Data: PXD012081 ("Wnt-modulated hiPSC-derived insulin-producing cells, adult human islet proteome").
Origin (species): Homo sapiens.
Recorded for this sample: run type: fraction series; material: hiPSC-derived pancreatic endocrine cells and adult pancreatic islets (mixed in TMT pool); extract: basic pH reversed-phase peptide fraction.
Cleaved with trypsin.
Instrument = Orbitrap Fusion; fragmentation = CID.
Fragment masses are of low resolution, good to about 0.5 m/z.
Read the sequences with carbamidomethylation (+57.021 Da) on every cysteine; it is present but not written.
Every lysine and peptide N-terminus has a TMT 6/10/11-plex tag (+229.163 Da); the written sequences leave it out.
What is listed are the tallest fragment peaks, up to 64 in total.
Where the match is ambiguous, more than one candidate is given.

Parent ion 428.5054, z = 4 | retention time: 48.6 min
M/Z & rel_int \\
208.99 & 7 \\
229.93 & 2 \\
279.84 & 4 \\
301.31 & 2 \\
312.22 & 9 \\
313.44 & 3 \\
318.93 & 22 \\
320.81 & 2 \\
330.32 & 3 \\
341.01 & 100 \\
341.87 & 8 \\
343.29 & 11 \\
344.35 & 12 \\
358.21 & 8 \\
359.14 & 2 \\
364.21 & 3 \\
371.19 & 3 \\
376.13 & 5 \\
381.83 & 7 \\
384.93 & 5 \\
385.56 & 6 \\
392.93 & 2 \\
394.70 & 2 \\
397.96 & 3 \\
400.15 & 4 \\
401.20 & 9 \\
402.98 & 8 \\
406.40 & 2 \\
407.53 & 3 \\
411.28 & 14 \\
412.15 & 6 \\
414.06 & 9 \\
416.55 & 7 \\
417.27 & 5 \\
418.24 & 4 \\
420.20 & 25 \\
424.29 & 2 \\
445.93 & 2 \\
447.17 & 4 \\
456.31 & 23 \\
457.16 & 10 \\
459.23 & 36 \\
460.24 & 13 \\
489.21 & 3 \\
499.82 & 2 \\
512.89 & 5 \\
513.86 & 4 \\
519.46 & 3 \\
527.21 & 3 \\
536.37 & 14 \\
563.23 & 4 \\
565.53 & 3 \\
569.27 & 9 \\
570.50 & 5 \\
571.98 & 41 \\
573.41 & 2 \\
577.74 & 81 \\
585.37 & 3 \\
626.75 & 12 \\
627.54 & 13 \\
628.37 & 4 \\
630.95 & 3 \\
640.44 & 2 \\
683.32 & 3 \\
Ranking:
  ILLANRNEVFHR	secure
PTMs: only the fixed ones
Chemical formula: C74[13C]4H128N23[15N]O19
Monoisotopic mass: 1709.9892 Da
Intensity explained: 43%
Bond coverage: 9 of 11
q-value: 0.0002
Taxon: Homo sapiens
Fragment ions:
312.22 → y2
459.23 → y3
344.35 → y5++
401.20 → y6++
536.37 → y8++
571.98 → y9++
343.29 → b1
456.31 → b2
569.27 → b3
640.44 → b4
577.74 → b8++
626.75 → b9++
460.24 → y3 isotope